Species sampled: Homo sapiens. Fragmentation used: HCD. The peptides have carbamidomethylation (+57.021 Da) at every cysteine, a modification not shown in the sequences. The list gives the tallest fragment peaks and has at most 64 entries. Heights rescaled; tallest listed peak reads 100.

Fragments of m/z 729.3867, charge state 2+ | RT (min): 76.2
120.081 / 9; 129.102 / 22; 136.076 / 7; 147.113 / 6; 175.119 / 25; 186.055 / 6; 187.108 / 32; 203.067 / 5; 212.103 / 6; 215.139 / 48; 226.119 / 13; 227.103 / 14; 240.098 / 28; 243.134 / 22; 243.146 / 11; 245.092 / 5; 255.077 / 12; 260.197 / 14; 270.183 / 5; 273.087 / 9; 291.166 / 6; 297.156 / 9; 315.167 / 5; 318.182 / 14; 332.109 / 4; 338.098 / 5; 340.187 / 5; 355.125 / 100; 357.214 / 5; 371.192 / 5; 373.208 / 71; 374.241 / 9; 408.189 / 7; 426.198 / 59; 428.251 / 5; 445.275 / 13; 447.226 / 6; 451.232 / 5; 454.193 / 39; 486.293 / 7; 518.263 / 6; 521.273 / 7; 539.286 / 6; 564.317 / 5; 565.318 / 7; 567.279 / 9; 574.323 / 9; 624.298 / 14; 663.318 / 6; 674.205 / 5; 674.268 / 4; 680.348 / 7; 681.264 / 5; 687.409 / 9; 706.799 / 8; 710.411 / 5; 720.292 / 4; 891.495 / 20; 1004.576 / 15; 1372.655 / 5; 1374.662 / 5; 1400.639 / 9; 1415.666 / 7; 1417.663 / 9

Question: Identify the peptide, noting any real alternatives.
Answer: (-17.03)-QQDVLGFLEANKI
Est. probability: 99%

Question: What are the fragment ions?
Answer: 120.08 is Imm-F | 212.10 is a2 | 240.10 is b2 | 260.20 is y2 | 270.18 is internal VLG | 318.18 is internal LGF | 338.10 is b3-NH3 | 355.13 is b3 | 357.21 is y3-NH3 | 374.24 is y3 | 426.20 is a4 | 428.25 is y4-NH3 | 445.28 is y4 | 447.23 is internal GFLE | 454.19 is b4 | 539.29 is a5 | 567.28 is b5 | 574.32 is y5 | 624.30 is b6 | 687.41 is y6 | 891.50 is y8 | 1004.58 is y9

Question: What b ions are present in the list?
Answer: b2, b3, b4, b5 and b6.